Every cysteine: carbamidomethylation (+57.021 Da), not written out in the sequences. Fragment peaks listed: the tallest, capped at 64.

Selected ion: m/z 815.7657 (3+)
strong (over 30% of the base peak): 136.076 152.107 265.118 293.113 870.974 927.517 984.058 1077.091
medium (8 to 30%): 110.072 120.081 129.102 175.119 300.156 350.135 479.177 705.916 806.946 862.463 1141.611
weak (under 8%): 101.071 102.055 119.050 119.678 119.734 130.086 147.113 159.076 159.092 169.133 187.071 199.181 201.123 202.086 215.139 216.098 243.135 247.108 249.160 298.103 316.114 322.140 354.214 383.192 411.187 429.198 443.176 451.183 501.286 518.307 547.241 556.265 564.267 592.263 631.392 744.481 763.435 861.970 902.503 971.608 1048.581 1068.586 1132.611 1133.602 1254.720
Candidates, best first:
1. YEGEIIQSDRPGENILLFK(cr)R 99%
Modified residues: crotonylation on K19 | Chemical formula: C110H173N29O34 | Calculated monoisotopic mass: 2444.2700 Da | Precursor error: +2.2 ppm | Explained intensity: 83% | Cleavages seen: 15 of 19 | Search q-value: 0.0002 | Stretches of unproven order: P11-E13, N14-I15, F18-K19
Assignments: 101.071 Q immonium; 102.055 E immonium; 120.081 F immonium; 136.076 Y immonium; 159.076 int(EG-28); 175.119 y1; 187.071 int(EG); 215.139 int(EI-28); 216.098 int(QS); 243.135 int(EI); 265.118 a2; 293.113 b2; 298.103 int(EGE-18); 300.156 int(GEI); 316.114 int(EGE); 322.140 a3; 350.135 b3; 354.214 y2-17; 429.198 int(EGEI); 451.183 a4; 479.177 b4; 501.286 y3-17; 518.307 y3; 564.267 a5; 592.263 b5; 631.392 y4; 705.916 y11(2+); 744.481 y5; 763.435 y12(2+); 806.946 y13(2+); 861.970 y14-18(2+); 862.463 y14-17(2+); 870.974 y14(2+); 927.517 y15(2+); 971.608 y7; 984.058 y16(2+); 1048.581 y17(2+); 1068.586 y18-17(2+); 1077.091 y18(2+); 1132.611 y19-18(2+); 1141.611 y19(2+); 1254.720 y10

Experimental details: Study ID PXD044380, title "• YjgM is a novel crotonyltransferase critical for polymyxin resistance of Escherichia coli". Source organism: Escherichia coli. The study asks whether lysine crotonylation occurs in Escherichia coli and how the crotonyltransferase YjgM affects polymyxin resistance through crotonylation of PmrA. Crotonylated peptides were enriched from whole-cell protein digests and analysed by LC-MS/MS. Only one wild-type run is deposited here. Proteins were cut into peptides with trypsin. MS2 spectra: HCD, acquired on Q Exactive.